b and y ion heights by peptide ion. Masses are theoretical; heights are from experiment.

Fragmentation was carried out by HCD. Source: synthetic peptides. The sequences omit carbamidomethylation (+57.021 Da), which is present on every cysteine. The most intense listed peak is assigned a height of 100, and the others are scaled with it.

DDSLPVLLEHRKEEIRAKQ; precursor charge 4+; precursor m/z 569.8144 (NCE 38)
147.076	9.0 = y1
231.061	48.0 = b2
275.171	2.0 = y2
308.200	2.0 = y5^2+
318.093	31.0 = b3
346.208	1.0 = y3
475.264	2.0 = y11^3+
502.310	2.0 = y4
512.958	4.0 = y12^3+
550.653	10.0 = y13^3+
579.341	4.0 = y9^2+
583.676	6.0 = y14^3+
615.394	8.0 = y5
616.027	29.0 = y15^3+
647.871	34.0 = y10^2+
712.392	24.0 = y11^2+
744.436	6.0 = y6
768.934	44.0 = y12^2+
825.476	100.0 = y13^2+
873.479	3.0 = y7
875.010	39.0 = y14^2+
923.536	17.0 = y15^2+
1001.574	3.0 = y8

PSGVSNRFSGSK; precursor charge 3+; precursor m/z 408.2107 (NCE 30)
147.113	17.0 = y1
185.092	11.0 = b2
234.145	7.0 = y2
242.114	2.0 = b3
291.166	6.0 = y3
341.182	1.0 = b4
378.198	5.0 = y4
428.214	1.0 = b5
441.725	16.0 = y8^2+
491.259	6.0 = y9^2+
519.770	40.0 = y10^2+
525.267	4.0 = y5
538.760	2.0 = b11^2+
563.286	100.0 = y11^2+
681.368	2.0 = y6
795.411	5.0 = y7
882.443	26.0 = y8
981.511	2.0 = y9

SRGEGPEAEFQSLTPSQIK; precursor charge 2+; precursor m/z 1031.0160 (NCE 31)
147.113	13.3 = y1
244.140	6.7 = b2
260.197	20.0 = y2
388.255	6.7 = y3
430.204	16.7 = b4
475.287	10.0 = y4
487.226	6.7 = b5
572.340	100.0 = y5
638.284	10.0 = b12^2+
673.388	23.3 = y6
713.321	16.7 = b7
745.350	13.3 = b14^2+
784.358	10.0 = b8
786.472	3.3 = y7
873.504	13.3 = y8
901.421	3.3 = b17^2+
913.401	20.0 = b9
957.963	3.3 = b18^2+
1060.469	13.3 = b10
1148.631	6.7 = y10
1188.528	16.7 = b11
1275.560	10.0 = b12
1348.711	3.3 = y12
1388.644	20.0 = b13
1489.692	56.7 = b14
1673.777	3.3 = b16
1801.835	3.3 = b17

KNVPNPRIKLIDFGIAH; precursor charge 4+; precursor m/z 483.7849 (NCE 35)
156.077	100.0 = y1
227.114	52.0 = y2
243.145	4.0 = b2
272.648	5.0 = y5^2+
340.198	7.0 = y3
342.214	14.0 = b3
387.580	3.0 = b10^3+
397.219	32.0 = y4
403.735	1.0 = b7^2+
425.275	2.0 = b11^3+
439.266	2.0 = b4
460.277	3.0 = b8^2+
463.617	3.0 = b12^3+
507.293	2.0 = y9^2+
524.325	15.0 = b9^2+
530.975	18.0 = y14^3+
531.647	7.0 = b14^3+
544.288	23.0 = y5
553.309	1.0 = b5
563.998	3.0 = y15^3+
580.867	10.0 = b10^2+
637.409	2.0 = b11^2+
659.315	21.0 = y6
690.411	6.0 = y12^2+
694.922	2.0 = b12^2+
747.433	3.0 = y13^2+
772.399	3.0 = y7
795.959	17.0 = y14^2+
796.967	10.0 = b14^2+
885.483	1.0 = y8
919.547	2.0 = b8
1047.642	5.0 = b9

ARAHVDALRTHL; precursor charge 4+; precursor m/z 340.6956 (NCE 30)
132.102	26.0 = y1
218.624	41.0 = b4^2+
228.146	12.0 = b2
268.159	7.0 = b5^2+
269.161	8.0 = y2
299.183	43.0 = b3
320.200	3.0 = y5^2+
325.672	46.0 = b6^2+
330.858	9.0 = b9^3+
354.533	4.0 = y9^3+
355.719	11.0 = y6^2+
361.191	16.0 = b7^2+
364.540	4.0 = b10^3+
370.208	4.0 = y3
410.227	3.0 = b11^3+
413.233	21.0 = y7^2+
417.733	2.0 = b8^2+
436.242	100.0 = b4
462.767	9.0 = y8^2+
495.783	10.0 = b9^2+
526.310	7.0 = y4
535.310	3.0 = b5
546.307	3.0 = b10^2+
639.394	7.0 = y5
650.337	9.0 = b6
710.431	9.0 = y6
721.374	3.0 = b7
825.458	13.0 = y7

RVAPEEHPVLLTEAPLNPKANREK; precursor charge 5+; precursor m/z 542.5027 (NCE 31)
147.113	5.0 = y1
277.158	9.0 = b5^2+
327.214	2.0 = b3
373.219	2.0 = y6^2+
389.560	23.0 = y10^3+
410.209	21.0 = b7^2+
413.239	3.0 = y11^3+
421.746	11.0 = y7^2+
448.254	2.0 = b12^3+
458.735	10.0 = b8^2+
478.767	14.0 = y8^2+
508.270	64.0 = b9^2+
535.309	14.0 = y9^2+
546.299	4.0 = y4
547.298	1.0 = b15^3+
553.309	5.0 = b5
564.812	100.0 = b10^2+
583.836	98.0 = y10^2+
617.337	11.0 = y5
619.354	44.0 = y11^2+
621.354	32.0 = b11^2+
671.878	5.0 = b12^2+
676.385	6.0 = y18^3+
682.352	8.0 = b6
683.875	22.0 = y12^2+
734.399	14.0 = y13^2+
736.399	9.0 = b13^2+
745.432	2.0 = y6
771.917	1.0 = b14^2+
819.411	15.0 = b7
842.484	19.0 = y7
956.527	5.0 = y8
1069.611	2.0 = y9
1166.664	2.0 = y10

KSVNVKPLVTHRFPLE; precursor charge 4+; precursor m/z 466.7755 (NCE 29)
148.060	62.7 = y1
216.134	1.5 = b2
261.145	6.0 = y2
315.203	1.5 = b3
358.197	11.9 = y3
377.235	1.5 = b7^2+
399.716	10.4 = y6^2+
403.564	9.0 = y10^3+
429.246	4.5 = b4
433.777	6.0 = b8^2+
450.240	7.5 = y7^2+
453.945	14.9 = b12^3+
499.775	7.5 = y8^2+
502.968	43.3 = b13^3+
505.266	7.5 = y4
528.314	22.4 = b5
535.319	16.4 = b14^3+
550.323	7.5 = y14^3+
556.317	7.5 = y9^2+
573.014	29.9 = b15^3+
579.333	46.3 = y15^3+
604.843	100.0 = y10^2+
656.409	4.5 = b6
661.367	13.4 = y5
668.890	7.5 = y11^2+
718.425	3.0 = y12^2+
753.949	3.0 = b13^2+
775.446	9.0 = y13^2+
798.426	11.9 = y6
899.473	10.4 = y7
998.542	6.0 = y8

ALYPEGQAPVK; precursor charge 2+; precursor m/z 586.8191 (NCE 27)
147.113	2.0 = y1
185.128	22.0 = b2
343.234	6.0 = y3
348.192	10.0 = b3
413.227	100.0 = y8^2+
414.271	3.0 = y4
494.759	59.0 = y9^2+
599.351	9.0 = y6
728.394	10.0 = y7
825.446	94.0 = y8
988.510	10.0 = y9

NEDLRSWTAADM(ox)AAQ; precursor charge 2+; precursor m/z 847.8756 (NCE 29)
147.076	100.0 = y1
218.114	66.0 = y2
244.093	21.0 = b2
289.151	19.0 = y3
359.120	11.0 = b3
436.186	8.0 = y4
472.204	5.0 = b4
501.736	3.0 = b8^2+
537.254	10.0 = b9^2+
551.213	9.0 = y5
572.773	7.0 = b10^2+
622.250	8.0 = y6
628.305	23.0 = b5
630.286	86.0 = b11^2+
703.804	58.0 = b12^2+
715.337	11.0 = b6
739.322	21.0 = b13^2+
774.841	6.0 = b14^2+
794.335	7.0 = y8
901.416	46.0 = b7
1002.464	46.0 = b8
1073.501	60.0 = b9
1144.538	64.0 = b10
1223.547	8.0 = y11
1259.565	62.0 = b11
1336.631	4.0 = y12
1406.600	25.0 = b12
1451.658	5.0 = y13
1477.638	31.0 = b13
1548.675	31.0 = b14

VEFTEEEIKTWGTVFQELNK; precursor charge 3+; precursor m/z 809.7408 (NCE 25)
147.113	4.8 = y1
229.118	78.6 = b2
261.156	9.5 = y2
374.240	4.8 = y3
376.187	11.9 = b3
477.234	4.8 = b4
503.282	4.8 = y4
606.277	4.8 = b5
631.341	9.5 = y5
696.838	2.4 = b11^2+
725.888	11.9 = y12^2+
735.320	2.4 = b6
775.872	2.4 = b13^2+
778.409	40.5 = y6
782.430	11.9 = y13^2+
846.951	9.5 = y14^2+
864.362	4.8 = b7
877.478	7.1 = y7
911.473	28.6 = y15^2+
975.994	33.3 = y16^2+
977.446	4.8 = b8
978.525	4.8 = y8
1026.518	38.1 = y17^2+
1035.547	26.2 = y9
1100.052	100.0 = y18^2+
1164.573	19.0 = y19^2+
1206.589	7.1 = b10
1221.626	4.8 = y10
1322.674	4.8 = y11

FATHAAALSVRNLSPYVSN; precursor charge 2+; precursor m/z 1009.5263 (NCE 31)
133.061	10.0 = y1
219.113	13.0 = b2
220.093	24.0 = y2
319.161	15.0 = y3
320.160	6.0 = b3
457.219	56.0 = b4
528.257	100.0 = b5
579.277	77.0 = y5
599.294	64.0 = b6
620.333	7.0 = b12^2+
666.309	15.0 = y6
670.331	52.0 = b7
676.875	18.0 = b13^2+
720.391	46.0 = b14^2+
768.918	14.0 = b15^2+
779.393	3.0 = y7
783.415	30.0 = b8
849.950	10.0 = y16^2+
850.449	62.0 = b16^2+
870.447	9.0 = b9
899.984	31.0 = b17^2+
900.474	55.0 = y17^2+
943.500	11.0 = b18^2+
969.515	3.0 = b10
1049.537	16.0 = y9
1125.616	5.0 = b11
1148.606	10.0 = y10
1235.638	39.0 = y11
1239.659	6.0 = b12
1348.722	32.0 = y12
1352.743	16.0 = b13
1419.759	37.0 = y13
1439.775	42.0 = b14
1490.796	47.0 = y14
1561.833	30.0 = y15
1698.892	3.0 = y16
1699.891	6.0 = b16
1799.940	2.0 = y17